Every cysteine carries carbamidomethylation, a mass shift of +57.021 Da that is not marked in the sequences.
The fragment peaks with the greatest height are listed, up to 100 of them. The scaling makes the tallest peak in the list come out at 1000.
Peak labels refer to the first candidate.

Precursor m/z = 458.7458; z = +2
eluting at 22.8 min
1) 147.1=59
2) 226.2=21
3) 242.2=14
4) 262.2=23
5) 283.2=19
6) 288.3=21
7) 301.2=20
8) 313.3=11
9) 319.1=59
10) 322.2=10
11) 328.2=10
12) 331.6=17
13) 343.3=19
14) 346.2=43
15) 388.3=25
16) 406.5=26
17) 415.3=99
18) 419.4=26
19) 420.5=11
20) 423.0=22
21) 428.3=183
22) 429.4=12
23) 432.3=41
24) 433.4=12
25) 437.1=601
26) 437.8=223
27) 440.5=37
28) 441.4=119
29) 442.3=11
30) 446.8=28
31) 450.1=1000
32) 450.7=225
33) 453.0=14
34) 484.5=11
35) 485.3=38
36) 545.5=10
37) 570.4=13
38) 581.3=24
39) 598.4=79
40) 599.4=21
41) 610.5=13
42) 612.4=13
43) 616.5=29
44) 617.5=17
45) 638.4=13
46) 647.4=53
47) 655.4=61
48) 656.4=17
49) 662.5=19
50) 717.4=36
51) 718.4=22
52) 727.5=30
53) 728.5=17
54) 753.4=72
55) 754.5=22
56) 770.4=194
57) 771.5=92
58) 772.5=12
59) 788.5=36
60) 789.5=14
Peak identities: 147.1 y1, 262.2 y2, 319.1 y3, 432.3 y4, 616.5 y6, 717.4 y7, 485.3 b4, 655.4 b6, 770.4 b7, 415.3 y4-NH3, 581.3 b5-NH3, 753.4 b7-NH3, 450.1 precursor-H2O++, 433.4 y4 isotope, 656.4 b6 isotope, 718.4 y7 isotope, 754.5 b7-NH3 isotope, 771.5 b7 isotope
Top hit: (carb)-RTPSLGDK
Conf.: 85%
Modified residues: carbamylation on the N-terminus | Mass error: -0.4 ppm | Bonds covered: 6 of 7 | Species: Bacillus subtilis | Measured neutral mass: 915.477 Da | Stretches of unproven order: P3-S4

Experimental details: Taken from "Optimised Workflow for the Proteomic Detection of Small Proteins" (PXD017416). The sample originates from Bacillus subtilis subsp. subtilis str. 168. Conditions of this sample: strain: 168 trp+; material: cells; extract: Lys-C digest; method: LTQ Orbitrap Elite, CID. Fragmented by CID. Fragment tolerance: 0.5 m/z.